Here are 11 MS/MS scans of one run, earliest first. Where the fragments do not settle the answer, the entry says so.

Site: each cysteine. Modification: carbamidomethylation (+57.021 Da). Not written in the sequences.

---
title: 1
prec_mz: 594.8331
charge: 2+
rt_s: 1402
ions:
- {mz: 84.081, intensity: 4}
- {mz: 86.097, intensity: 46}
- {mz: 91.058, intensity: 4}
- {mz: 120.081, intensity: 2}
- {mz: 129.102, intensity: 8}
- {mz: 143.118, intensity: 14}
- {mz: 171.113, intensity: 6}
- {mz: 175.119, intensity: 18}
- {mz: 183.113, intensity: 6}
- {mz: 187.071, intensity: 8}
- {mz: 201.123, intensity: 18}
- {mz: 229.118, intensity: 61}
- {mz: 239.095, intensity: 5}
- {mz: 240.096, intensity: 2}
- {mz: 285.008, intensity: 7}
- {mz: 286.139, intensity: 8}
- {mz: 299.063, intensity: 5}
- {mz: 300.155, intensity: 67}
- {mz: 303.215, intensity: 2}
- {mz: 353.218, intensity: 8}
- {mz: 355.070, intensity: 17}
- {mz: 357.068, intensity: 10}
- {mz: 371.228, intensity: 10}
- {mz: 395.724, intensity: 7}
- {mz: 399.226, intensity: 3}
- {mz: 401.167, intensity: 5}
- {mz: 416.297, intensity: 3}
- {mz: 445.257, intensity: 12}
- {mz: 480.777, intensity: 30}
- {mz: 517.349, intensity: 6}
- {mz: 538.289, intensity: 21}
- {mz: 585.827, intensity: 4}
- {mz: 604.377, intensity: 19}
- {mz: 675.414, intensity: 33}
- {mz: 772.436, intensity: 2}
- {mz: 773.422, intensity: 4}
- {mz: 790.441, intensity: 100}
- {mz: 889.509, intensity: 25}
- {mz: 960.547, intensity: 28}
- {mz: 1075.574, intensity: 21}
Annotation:
* 86.10 = immonium L/I
* 143.12 = int(AV-28)
* 171.11 = int(AV)
* 175.12 = y1
* 187.07 = int(DA)
* 201.12 = a2
* 229.12 = b2
* 286.14 = int(DAV)
* 300.16 = b3
* 371.23 = a4
* 395.72 = y7^2
* 399.23 = b4
* 401.17 = int(DAVD)
* 416.30 = y3
* 445.26 = y8^2
* 480.78 = y9^2
* 517.35 = y4
* 538.29 = y10^2
* 585.83 = precursor-18^2
* 604.38 = y5
* 675.41 = y6
* 772.44 = y7-18
* 773.42 = y7-17
* 790.44 = y7
* 889.51 = y8
* 960.55 = y9
* 1075.57 = y10
Suggested sequence: IDAVDASTVK(+14.02)R
Probability correct: 75%

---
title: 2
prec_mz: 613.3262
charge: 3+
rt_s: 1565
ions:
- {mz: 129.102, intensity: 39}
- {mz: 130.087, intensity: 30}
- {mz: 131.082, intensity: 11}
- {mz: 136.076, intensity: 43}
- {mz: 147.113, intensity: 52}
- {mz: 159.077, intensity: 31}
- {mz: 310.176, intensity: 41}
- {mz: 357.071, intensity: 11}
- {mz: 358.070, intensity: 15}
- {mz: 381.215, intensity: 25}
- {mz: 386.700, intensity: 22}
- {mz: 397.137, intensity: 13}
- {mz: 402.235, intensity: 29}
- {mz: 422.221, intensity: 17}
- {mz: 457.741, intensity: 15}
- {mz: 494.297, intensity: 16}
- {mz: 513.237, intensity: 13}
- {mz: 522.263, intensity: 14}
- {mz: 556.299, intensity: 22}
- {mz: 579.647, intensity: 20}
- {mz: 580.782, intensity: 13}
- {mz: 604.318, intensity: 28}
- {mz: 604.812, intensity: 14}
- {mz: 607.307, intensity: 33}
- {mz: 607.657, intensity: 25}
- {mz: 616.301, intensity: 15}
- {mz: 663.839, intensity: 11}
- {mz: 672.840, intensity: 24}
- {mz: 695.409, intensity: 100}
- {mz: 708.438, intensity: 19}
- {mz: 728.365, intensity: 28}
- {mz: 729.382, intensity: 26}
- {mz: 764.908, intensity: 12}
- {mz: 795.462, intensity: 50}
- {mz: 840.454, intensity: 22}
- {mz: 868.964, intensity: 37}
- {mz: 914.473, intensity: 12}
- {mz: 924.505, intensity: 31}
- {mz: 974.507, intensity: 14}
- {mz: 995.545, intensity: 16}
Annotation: none made
Suggested sequence: not identified

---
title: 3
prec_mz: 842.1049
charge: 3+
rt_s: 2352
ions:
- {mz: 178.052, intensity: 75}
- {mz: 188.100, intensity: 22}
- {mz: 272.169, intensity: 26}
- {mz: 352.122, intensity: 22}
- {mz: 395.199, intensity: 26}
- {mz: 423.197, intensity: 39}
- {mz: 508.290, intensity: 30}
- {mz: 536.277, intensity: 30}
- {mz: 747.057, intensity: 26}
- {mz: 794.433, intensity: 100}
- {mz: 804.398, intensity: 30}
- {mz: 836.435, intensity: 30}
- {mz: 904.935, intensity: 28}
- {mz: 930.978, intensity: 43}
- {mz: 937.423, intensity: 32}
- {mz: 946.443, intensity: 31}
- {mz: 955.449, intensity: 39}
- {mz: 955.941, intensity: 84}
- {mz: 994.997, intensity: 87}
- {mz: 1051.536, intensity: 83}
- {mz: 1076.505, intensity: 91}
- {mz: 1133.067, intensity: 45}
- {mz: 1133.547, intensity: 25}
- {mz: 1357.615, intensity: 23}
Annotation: none made
Suggested sequence: no reliable match

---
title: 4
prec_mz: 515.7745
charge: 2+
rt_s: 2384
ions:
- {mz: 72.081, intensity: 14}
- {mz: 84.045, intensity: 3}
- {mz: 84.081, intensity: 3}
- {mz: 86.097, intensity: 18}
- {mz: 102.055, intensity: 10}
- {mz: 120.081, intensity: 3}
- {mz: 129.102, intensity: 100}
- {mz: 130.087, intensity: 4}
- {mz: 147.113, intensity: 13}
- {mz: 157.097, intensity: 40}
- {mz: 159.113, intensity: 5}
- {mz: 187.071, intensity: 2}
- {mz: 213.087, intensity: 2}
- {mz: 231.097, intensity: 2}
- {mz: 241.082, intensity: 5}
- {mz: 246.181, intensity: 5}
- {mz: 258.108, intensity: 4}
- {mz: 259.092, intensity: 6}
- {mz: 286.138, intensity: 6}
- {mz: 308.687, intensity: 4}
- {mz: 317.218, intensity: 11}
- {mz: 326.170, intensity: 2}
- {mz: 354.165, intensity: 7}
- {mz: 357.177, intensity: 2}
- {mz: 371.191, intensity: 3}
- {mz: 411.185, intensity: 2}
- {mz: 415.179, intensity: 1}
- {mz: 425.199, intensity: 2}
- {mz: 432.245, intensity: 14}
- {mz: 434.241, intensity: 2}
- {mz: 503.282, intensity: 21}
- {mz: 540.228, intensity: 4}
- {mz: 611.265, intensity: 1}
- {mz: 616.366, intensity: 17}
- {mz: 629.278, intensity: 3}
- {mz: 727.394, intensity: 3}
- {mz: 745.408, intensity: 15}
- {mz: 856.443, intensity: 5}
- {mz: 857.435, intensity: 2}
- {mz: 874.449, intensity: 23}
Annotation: none made
Suggested sequence: none found

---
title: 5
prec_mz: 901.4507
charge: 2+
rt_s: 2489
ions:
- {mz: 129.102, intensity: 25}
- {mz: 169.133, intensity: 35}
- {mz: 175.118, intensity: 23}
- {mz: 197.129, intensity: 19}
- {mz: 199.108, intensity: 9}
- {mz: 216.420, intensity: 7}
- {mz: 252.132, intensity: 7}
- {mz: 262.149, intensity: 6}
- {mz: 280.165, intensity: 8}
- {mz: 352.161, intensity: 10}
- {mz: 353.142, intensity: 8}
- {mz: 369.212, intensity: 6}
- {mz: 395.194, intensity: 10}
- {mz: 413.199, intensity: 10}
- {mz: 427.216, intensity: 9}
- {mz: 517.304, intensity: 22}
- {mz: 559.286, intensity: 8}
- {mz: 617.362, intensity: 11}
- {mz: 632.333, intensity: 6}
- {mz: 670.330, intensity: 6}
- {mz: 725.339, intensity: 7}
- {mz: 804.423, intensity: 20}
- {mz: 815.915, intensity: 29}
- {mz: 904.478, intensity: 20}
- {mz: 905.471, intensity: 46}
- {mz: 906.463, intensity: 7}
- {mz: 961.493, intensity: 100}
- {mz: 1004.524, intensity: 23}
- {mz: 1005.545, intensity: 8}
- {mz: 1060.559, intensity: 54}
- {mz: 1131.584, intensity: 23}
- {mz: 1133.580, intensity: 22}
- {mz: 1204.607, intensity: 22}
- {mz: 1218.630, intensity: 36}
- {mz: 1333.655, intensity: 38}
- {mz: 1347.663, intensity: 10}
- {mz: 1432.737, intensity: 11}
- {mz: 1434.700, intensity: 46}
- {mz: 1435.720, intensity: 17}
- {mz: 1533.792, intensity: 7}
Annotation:
* 175.12 = y1
* 262.15 = y2
* 352.16 = b4-18
* 353.14 = b4-17
* 427.22 = int(PTVE)
* 517.30 = y5
* 632.33 = y6
* 804.42 = y8
* 815.92 = y16^2
* 905.47 = y9
* 1004.52 = y10
* 1133.58 = y11
* 1204.61 = y12
* 1333.66 = y13
* 1432.74 = y14
* 1533.79 = y15
Suggested sequence: GNPTVEAEVTTAN(+0.98)GVVSR
Probability correct: 99%
Elemental formula: C74H124N22O30
Error: +0.8 ppm
Residues whose order the peaks leave open: G1-N2, T11-A12, G14-V16

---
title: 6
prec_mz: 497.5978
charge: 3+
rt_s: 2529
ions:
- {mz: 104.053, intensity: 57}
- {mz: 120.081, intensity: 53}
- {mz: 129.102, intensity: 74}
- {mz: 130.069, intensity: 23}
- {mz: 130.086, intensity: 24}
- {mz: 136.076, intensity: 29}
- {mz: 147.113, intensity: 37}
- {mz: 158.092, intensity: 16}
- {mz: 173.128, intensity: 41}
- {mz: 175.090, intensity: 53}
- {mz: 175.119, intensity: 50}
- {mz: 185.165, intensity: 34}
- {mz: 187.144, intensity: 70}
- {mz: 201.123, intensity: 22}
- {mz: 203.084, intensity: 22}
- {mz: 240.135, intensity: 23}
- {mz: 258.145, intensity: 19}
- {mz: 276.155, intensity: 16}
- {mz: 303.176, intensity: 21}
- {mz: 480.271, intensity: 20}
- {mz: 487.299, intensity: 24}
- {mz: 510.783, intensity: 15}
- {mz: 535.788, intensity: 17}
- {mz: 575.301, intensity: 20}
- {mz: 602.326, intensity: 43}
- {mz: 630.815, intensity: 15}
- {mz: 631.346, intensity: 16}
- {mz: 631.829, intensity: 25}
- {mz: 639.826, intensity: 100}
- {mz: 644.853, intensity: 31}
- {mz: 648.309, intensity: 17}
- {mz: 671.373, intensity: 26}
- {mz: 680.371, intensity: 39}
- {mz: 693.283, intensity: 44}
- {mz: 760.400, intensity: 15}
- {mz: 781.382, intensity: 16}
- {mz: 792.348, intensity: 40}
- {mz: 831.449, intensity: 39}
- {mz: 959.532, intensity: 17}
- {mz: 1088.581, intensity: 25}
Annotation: none made
Suggested sequence: unknown

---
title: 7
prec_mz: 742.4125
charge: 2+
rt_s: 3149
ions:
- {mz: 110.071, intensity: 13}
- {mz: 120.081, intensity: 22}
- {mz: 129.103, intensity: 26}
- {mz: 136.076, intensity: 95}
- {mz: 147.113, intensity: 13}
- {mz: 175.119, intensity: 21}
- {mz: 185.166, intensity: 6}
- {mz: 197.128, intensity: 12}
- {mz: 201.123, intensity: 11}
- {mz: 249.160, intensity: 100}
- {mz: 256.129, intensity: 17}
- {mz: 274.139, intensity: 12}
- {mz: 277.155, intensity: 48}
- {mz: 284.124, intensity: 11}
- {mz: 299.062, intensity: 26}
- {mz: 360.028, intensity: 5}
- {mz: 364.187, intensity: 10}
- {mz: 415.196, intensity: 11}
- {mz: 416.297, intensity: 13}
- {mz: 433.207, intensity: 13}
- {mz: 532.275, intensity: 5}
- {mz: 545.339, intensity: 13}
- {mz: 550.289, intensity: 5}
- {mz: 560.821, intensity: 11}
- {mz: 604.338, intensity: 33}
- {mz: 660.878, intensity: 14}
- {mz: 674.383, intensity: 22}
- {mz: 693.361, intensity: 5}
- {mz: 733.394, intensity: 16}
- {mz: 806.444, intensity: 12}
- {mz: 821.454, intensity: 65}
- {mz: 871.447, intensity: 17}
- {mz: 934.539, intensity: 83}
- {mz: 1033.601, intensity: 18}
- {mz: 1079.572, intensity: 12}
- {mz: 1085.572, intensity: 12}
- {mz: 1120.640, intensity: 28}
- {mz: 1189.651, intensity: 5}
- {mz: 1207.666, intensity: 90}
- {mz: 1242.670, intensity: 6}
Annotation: none made
Suggested sequence: no confident match

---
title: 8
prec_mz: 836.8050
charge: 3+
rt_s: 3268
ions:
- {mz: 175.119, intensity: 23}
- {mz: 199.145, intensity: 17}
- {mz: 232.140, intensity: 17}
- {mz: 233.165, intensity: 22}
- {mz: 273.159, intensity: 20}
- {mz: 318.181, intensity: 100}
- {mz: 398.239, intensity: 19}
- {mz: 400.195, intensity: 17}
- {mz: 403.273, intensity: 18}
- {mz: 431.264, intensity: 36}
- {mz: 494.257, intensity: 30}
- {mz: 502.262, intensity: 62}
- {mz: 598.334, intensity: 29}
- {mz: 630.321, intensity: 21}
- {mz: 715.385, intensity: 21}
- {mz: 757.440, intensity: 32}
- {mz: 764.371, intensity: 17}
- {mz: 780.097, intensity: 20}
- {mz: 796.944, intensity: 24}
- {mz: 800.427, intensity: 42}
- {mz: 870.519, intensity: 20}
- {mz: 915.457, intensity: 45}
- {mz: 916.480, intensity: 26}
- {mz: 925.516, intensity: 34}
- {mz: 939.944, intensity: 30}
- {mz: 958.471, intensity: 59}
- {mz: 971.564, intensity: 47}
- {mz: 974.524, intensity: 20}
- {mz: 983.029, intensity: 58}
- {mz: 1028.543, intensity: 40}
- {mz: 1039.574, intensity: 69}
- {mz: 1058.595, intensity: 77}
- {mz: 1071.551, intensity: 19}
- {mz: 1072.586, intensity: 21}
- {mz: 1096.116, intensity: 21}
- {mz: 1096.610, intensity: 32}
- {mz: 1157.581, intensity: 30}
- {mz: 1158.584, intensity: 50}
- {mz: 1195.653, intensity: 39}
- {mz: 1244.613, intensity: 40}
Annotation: none made
Suggested sequence: no reliable match

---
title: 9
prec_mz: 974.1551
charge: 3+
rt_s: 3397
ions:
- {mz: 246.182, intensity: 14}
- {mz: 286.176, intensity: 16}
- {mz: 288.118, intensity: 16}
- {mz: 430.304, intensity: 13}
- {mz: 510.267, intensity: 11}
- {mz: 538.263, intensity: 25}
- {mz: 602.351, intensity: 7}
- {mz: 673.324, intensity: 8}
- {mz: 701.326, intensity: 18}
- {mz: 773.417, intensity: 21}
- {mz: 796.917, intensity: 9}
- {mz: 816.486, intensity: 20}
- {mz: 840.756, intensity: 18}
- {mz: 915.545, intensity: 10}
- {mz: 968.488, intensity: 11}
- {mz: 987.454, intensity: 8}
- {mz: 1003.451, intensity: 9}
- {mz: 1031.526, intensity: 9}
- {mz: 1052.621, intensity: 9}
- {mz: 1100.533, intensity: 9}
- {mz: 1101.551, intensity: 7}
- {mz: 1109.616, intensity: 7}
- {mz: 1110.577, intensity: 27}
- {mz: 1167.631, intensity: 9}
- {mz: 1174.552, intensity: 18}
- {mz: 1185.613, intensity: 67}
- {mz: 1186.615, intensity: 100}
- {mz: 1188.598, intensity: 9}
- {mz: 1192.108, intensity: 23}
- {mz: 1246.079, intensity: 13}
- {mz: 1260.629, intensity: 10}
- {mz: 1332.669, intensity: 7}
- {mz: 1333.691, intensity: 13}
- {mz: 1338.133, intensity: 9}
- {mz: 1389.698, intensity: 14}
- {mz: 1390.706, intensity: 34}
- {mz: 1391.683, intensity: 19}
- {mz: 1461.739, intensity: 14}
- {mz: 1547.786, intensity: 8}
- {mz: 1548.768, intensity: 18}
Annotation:
* 1003.45 = y17-17^2
* 1109.62 = b10
* 1174.55 = y10
Suggested sequence: GIDIERVNIVINYDMPDSADTYLHR as its M+1 isotope
Probability correct: 60%

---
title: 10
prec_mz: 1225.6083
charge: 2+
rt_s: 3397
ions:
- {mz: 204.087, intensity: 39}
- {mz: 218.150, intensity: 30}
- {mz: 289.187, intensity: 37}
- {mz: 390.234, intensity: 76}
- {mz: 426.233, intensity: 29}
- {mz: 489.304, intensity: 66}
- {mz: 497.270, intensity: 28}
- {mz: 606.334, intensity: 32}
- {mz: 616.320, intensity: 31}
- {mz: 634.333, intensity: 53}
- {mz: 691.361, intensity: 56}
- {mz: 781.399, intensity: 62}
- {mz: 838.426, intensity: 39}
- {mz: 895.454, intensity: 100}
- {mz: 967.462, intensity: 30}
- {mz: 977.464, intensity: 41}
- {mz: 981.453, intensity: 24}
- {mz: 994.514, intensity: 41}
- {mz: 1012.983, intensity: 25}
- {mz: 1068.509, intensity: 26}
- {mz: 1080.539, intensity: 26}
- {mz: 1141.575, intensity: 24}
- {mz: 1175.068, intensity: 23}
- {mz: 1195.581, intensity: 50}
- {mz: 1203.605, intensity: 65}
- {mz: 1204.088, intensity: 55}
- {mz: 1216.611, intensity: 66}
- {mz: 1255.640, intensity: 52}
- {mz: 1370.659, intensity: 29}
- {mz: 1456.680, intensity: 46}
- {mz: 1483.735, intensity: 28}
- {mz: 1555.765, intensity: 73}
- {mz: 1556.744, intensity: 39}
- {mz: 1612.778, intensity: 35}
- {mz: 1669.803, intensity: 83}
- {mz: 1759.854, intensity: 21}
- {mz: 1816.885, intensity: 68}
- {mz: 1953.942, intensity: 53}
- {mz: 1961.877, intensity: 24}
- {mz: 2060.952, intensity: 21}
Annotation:
* 218.15 = y2
* 289.19 = y3
* 390.23 = y4
* 426.23 = b4
* 489.30 = y5
* 497.27 = b5
* 606.33 = a6
* 616.32 = b6-18
* 634.33 = b6
* 691.36 = y7
* 781.40 = b7
* 838.43 = b8
* 895.45 = y9
* 967.46 = b9
* 977.46 = y18^2
* 981.45 = b18^2
* 994.51 = y10
* 1012.98 = y19^2
* 1068.51 = y20-17^2
* 1080.54 = b10
* 1141.58 = y11
* 1195.58 = b11
* 1216.61 = precursor-18^2
* 1255.64 = y12
* 1370.66 = y13
* 1456.68 = b13
* 1483.74 = y14
* 1555.77 = b14
* 1612.78 = b15
* 1669.80 = y16
* 1759.85 = b16
* 1816.89 = y17
* 1953.94 = y18
* 1961.88 = b18
* 2060.95 = b19
Suggested sequence: AP(+15.99)IQAHFGELDNFVGFSDVTAAK
Probability correct: 70%

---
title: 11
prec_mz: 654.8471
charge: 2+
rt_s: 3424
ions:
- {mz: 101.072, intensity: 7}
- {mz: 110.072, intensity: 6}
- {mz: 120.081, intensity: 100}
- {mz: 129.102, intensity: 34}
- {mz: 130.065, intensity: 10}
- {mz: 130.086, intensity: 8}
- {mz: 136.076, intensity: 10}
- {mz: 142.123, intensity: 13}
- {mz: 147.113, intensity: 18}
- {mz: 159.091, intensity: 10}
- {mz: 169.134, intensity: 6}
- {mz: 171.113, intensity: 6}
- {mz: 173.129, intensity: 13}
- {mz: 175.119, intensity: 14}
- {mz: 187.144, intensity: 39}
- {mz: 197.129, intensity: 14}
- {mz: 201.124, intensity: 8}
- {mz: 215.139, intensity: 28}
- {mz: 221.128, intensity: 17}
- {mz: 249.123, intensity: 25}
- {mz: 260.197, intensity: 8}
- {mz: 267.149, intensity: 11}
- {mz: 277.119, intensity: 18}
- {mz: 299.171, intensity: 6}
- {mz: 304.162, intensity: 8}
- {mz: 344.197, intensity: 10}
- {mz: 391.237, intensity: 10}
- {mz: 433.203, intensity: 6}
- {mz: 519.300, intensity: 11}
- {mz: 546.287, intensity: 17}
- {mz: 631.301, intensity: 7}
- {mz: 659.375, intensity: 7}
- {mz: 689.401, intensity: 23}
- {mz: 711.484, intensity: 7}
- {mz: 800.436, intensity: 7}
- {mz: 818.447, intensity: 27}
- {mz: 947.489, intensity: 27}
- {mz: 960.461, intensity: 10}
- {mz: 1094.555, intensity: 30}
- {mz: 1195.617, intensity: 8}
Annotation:
* 101.07 = immonium Q
* 120.08 = immonium F
* 129.10 = y1-18
* 130.09 = y1-17
* 147.11 = y1
* 187.14 = a2
* 197.13 = b2-18
* 215.14 = b2
* 221.13 = int(TF-28)
* 249.12 = int(TF)
* 260.20 = y2
* 277.12 = int(FE)
* 344.20 = b3-18
* 391.24 = y3
* 519.30 = y4
* 800.44 = y7-18
* 818.45 = y7
* 947.49 = y8
* 1094.56 = y9
Suggested sequence: LTFEE(+14.02)GVQMLK
Probability correct: 25%

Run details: The proteins underwent trypsin digestion. Measurements were performed with Q Exactive HF as the instrument.